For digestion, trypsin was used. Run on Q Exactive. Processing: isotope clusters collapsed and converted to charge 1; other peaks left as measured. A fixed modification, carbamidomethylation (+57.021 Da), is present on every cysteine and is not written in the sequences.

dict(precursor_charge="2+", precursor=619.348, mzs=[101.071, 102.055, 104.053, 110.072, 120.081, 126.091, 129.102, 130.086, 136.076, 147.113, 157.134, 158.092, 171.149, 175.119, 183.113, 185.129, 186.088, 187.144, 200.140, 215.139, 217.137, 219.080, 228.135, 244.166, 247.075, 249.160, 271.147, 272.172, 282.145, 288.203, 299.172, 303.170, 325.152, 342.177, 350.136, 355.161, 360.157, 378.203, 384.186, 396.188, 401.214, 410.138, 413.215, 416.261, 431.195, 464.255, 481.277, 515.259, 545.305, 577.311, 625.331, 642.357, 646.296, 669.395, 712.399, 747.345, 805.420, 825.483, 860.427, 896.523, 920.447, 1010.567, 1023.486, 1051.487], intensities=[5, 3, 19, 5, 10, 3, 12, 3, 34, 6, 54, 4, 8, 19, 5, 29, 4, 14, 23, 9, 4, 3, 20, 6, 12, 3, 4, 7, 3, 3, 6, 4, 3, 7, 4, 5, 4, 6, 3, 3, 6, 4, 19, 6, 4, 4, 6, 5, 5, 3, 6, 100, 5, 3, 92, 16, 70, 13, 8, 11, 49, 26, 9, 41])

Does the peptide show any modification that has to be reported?
No.

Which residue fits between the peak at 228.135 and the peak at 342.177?
Observed difference: 114.042. Matching residue: asparagine (N). Residue mass: 114.043.

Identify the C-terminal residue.
R (arginine).

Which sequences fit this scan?
NLNALPLTPER
Match confidence: high

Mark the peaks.
102.055	Imm-E
158.092	y1-NH3
175.119	y1
200.140	a2
228.135	b2
299.172	y5-H2O^2
325.152	b3-NH3
342.177	b3
384.186	y3-NH3
396.188	b4-NH3
401.214	y3
413.215	b4
712.399	y6
825.483	y7
896.523	y8
1010.567	y9

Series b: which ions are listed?
b2, b3 and b4.